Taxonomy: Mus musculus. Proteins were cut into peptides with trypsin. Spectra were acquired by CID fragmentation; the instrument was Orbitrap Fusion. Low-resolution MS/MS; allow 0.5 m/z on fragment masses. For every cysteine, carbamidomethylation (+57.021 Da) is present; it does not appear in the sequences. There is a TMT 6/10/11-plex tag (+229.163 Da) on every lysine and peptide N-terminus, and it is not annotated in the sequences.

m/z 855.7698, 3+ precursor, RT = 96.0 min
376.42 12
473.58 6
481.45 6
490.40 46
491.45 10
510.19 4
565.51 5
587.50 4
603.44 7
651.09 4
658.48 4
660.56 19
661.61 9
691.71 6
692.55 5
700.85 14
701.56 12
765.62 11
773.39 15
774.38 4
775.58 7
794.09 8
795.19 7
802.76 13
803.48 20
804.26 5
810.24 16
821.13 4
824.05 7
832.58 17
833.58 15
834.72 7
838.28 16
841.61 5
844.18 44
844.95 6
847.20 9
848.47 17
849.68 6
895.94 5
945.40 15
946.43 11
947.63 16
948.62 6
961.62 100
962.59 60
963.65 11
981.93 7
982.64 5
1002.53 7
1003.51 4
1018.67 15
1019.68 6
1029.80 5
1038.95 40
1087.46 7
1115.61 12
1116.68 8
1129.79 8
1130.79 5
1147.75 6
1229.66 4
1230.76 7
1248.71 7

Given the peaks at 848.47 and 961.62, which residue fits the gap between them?
Observed 113.15, residue mass 113.08, matched to leucine or isoleucine (L/I).

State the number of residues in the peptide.
The peptide has 21 residues.

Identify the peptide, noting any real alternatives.
SPASFEIPASTTEADGDGLNK (99%)

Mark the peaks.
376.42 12 y(1)
473.58 6 ?
481.45 6 ?
490.40 46 y(2)
491.45 10 y(2)+i
510.19 4 ?
565.51 5 ?
587.50 4 ?
603.44 7 y(3)
651.09 4 ?
658.48 4 ?
660.56 19 y(4)
661.61 9 y(4)+i
691.71 6 ?
692.55 5 ?
700.85 14 ?
701.56 12 ?
765.62 11 b(13)-18^2
773.39 15 ?
774.38 4 ?
775.58 7 y(5)
794.09 8 ?
795.19 7 ?
802.76 13 ?
803.48 20 ?
804.26 5 ?
810.24 16 b(14)^2
821.13 4 ?
824.05 7 ?
832.58 17 y(6)
833.58 15 ?
834.72 7 ?
838.28 16 ?
841.61 5 ?
844.18 44 ?
844.95 6 ?
847.20 9 ?
848.47 17 b(6)
849.68 6 ?
895.94 5 ?
945.40 15 ?
946.43 11 ?
947.63 16 y(7)
948.62 6 y(7)+i
961.62 100 b(7)
962.59 60 b(7)+i
963.65 11 ?
981.93 7 ?
982.64 5 ?
1002.53 7 ?
1003.51 4 ?
1018.67 15 y(8)
1019.68 6 y(8)+i
1029.80 5 ?
1038.95 40 b(19)^2
1087.46 7 ?
1115.61 12 ?
1116.68 8 ?
1129.79 8 b(9)
1130.79 5 b(9)+i
1147.75 6 y(9)
1229.66 4 ?
1230.76 7 y(10)-18
1248.71 7 y(10)

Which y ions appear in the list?
y1, y2, y3, y4, y5, y6, y7, y8, y9 and y10.